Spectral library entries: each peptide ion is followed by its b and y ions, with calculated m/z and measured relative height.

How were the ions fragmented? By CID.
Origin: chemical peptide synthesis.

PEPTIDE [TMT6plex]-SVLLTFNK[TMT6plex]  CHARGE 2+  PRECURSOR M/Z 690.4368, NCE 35
317.202, 270 (b1);
376.276, 160 (y1);
416.271, 490 (b2);
490.319, 320 (y2);
529.355, 799 (b3);
637.387, 519 (y3);
642.439, 669 (b4);
738.435, 999 (y4);
743.486, 350 (b5);
851.519, 669 (y5);
890.555, 80 (b6);
964.603, 549 (y6);
1004.598, 150 (b7);
1063.671, 210 (y7)

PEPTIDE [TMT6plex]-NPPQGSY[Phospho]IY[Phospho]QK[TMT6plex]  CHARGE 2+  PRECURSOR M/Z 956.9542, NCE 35
344.213, 999 (b1);
376.276, 110 (y1);
441.266, 30 (b2);
504.334, 60 (y2);
538.319, 10 (b3);
666.377, 270 (b4);
688.299, 10 (y8++);
723.399, 60 (b5);
736.825, 130 (y9++);
747.364, 80 (y3);
785.351, 779 (y10++);
810.431, 40 (b6);
860.448, 110 (y4);
1053.460, 30 (b7);
1103.478, 50 (y5);
1166.544, 50 (b8);
1190.510, 50 (y6);
1247.531, 160 (y7);
1375.590, 30 (y8);
1409.574, 40 (b9);
1472.643, 460 (y9);
1537.633, 50 (b10);
1569.695, 709 (y10)

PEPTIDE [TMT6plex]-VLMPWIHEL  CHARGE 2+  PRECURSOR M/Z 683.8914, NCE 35
329.239, 70 (b1);
398.203, 160 (y3);
442.323, 140 (b2);
511.287, 30 (y4);
553.823, 569 (b7++);
573.363, 170 (b3);
618.344, 999 (b8++);
794.420, 60 (y6);
856.495, 190 (b5);
925.460, 10 (y7);
969.579, 579 (b6);
1038.544, 10 (y8);
1106.638, 20 (b7)

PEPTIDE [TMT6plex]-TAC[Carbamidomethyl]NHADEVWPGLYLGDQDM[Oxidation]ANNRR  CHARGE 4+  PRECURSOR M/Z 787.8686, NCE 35
389.193, 111 (y6++);
407.197, 244 (b5++);
442.716, 222 (b6++);
500.229, 355 (b7++);
510.736, 133 (y8++);
527.919, 67 (y13+++);
546.927, 22 (y14+++);
559.306, 22 (y4);
562.286, 67 (b3);
564.751, 666 (b8++);
579.278, 89 (y15+++);
596.760, 44 (y10++);
614.285, 755 (b9++);
630.343, 22 (y5);
641.304, 44 (y16+++);
653.302, 67 (y11++);
674.327, 67 (y17+++);
676.329, 200 (b4);
707.325, 311 (b10++);
717.341, 67 (y18+++);
734.833, 266 (y12++);
755.851, 555 (b11++);
777.378, 67 (y6);
779.362, 133 (y20+++);
813.388, 67 (b5);
819.886, 111 (y14++);
825.049, 44 (y21+++);
840.904, 44 (b13++);
863.063, 44 (y22+++);
868.413, 999 (y15++);
884.425, 44 (b6);
892.405, 111 (y7);
916.406, 44 (y23+++);
922.435, 44 (b14++);
940.085, 44 (y24+++);
961.452, 621 (y16++);
978.977, 67 (b15++);
992.119, 67 (b24+++);
999.452, 89 (b7);
1007.488, 44 (b16++);
1010.987, 289 (y17++);
1020.464, 44 (y8);
1065.002, 44 (b17++);
1075.508, 200 (y18++);
1133.021, 555 (y19++);
1168.540, 266 (y20++);
1186.544, 111 (b19++);
1227.562, 22 (b9);
1413.642, 44 (b10)

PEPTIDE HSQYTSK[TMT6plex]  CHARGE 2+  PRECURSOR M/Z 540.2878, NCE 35
225.098, 480 (b2);
309.138, 20 (b5++);
353.157, 110 (b3);
376.276, 270 (y1);
428.242, 60 (y5++);
463.308, 559 (y2);
471.758, 370 (y6++);
516.220, 709 (b4);
564.355, 759 (y3);
617.268, 100 (b5);
704.300, 120 (b6);
727.419, 999 (y4);
855.477, 879 (y5);
942.509, 370 (y6)

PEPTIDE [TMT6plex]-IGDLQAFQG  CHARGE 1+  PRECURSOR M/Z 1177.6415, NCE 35
343.254, 30 (b1);
400.276, 40 (b2);
515.303, 929 (b3);
628.387, 270 (b4);
756.445, 879 (b5);
827.482, 919 (b6);
835.394, 20 (y8);
974.551, 999 (b7);
1102.609, 999 (b8)

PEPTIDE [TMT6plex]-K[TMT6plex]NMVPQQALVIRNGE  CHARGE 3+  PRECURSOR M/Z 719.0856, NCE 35
294.218, 30 (b1++);
294.659, 10 (y5++);
344.193, 10 (y6++);
351.239, 330 (b2++);
416.759, 999 (b3++);
466.294, 929 (b4++);
475.226, 140 (y4);
514.820, 40 (b5++);
564.312, 70 (y10++);
578.849, 410 (b6++);
587.428, 160 (b1);
588.310, 260 (y5);
612.838, 529 (y11++);
642.879, 490 (b7++);
662.373, 80 (y12++);
678.397, 569 (b8++);
687.378, 709 (y6);
701.471, 150 (b2);
734.939, 280 (b9++);
784.473, 210 (b10++);
800.462, 370 (y7);
832.512, 250 (b3);
841.015, 60 (b11++);
871.500, 390 (y8);
919.066, 40 (b12++);
931.580, 809 (b4);
976.087, 30 (b13++);
999.558, 989 (y9);
1004.598, 30 (b14++);
1127.617, 60 (y10);
1156.691, 30 (b6);
1224.670, 949 (y11);
1284.750, 10 (b7);
1323.738, 40 (y12);
1568.821, 10 (y14)